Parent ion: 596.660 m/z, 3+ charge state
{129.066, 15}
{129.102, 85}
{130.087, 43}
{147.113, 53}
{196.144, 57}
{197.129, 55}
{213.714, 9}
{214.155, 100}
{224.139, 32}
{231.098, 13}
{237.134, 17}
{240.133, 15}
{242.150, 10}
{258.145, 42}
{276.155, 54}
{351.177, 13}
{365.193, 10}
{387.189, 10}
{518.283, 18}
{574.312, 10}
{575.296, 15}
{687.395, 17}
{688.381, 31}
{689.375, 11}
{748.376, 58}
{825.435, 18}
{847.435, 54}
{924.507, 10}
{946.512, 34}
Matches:
#1 QIVHNIHVVTELEEK | 99%
Chemical formula: C79H130N22O25 | Theoretical neutral mass: 1786.9577 Da | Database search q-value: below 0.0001 | Protein match: 4-hydroxy-3-methylbut-2-enyl diphosphate reductase (ispH, A0AAJ5SHI0) | Measured neutral mass: 1786.958 Da
Assignments: y1 at 147.113 | y2 at 276.155 | y4 at 518.283 | y6 at 748.376 | y7 at 847.435 | y8 at 946.512 | b2 at 242.150 | y1-H2O at 129.102 | y1-NH3 at 130.087 | y2-H2O at 258.145 | y3-H2O at 387.189 | b2-H2O at 224.139 | b5-H2O at 574.312 | b5-NH3 at 575.296 | b6-H2O at 687.395 | b6-NH3 at 688.381 | b7-NH3 at 825.435 | b8-NH3 at 924.507 | a2 at 214.155 | TE internal at 231.098 | VH internal at 237.134 | VHN internal at 351.177 | HNI internal at 365.193

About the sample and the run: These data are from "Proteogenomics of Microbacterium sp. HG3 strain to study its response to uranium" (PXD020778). Species of origin: Microbacterium sp. Cleavage enzyme: trypsin. Recorded on Q Exactive HF.